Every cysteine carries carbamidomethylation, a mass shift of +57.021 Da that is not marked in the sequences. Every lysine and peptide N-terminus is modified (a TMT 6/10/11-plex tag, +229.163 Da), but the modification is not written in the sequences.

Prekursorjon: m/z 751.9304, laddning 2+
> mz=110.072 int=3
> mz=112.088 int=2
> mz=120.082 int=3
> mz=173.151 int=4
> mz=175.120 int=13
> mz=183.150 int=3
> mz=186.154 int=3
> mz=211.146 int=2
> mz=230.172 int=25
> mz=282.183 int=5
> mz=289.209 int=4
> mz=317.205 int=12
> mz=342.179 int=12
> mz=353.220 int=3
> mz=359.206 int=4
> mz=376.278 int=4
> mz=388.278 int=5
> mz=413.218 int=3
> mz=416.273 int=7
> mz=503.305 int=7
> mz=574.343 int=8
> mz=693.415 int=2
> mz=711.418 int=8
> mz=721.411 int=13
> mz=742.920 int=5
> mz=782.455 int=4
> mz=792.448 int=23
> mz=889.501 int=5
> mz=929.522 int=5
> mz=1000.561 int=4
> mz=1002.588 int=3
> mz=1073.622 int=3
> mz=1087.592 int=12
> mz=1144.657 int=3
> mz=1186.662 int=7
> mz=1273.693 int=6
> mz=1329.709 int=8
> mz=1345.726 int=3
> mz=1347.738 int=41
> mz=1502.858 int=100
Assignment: SVSAFAPIAAPSR
ID confidence: 99%
Modifications: only the fixed ones
Molecular formula: C65[13C]4H112N17[15N]O19
Calculated mass: 1501.8456 Da
Error: +0.5 ppm
Cleavages seen: 11 of 12
Measured neutral mass: 1501.846 Da
Order not shown by the fragments: P11-S12
Peak annotations: 175.120: y1, 359.206: y3, 711.418: y7, 782.455: y8, 929.522: y9, 1000.561: y10, 1087.592: y11, 1186.662: y12, 317.205: b1, 416.273: b2, 503.305: b3, 574.343: b4, 721.411: b5, 792.448: b6, 889.501: b7, 1002.588: b8, 1073.622: b9, 1144.657: b10, 342.179: y3-NH3, 413.218: y4-NH3, 289.209: a1, 388.278: a2, 693.415: a5, 1502.858: precursor, 183.150: internal PI-CO, 211.146: internal PI, 282.183: internal API, 353.220: internal APIA, 112.088: immonium R-NH3, 120.082: immonium F, 230.172: intact tag

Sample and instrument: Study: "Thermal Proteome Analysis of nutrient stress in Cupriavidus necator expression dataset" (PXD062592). The sample analysed here came from Cupriavidus necator H16. Recorded for this sample: strain: H16; material: cells. Cleavage enzyme: trypsin. Instrument for these spectra: Q Exactive. The peak lists were processed by MaxQuant, which moves fragments of known charge to their 1+ m/z.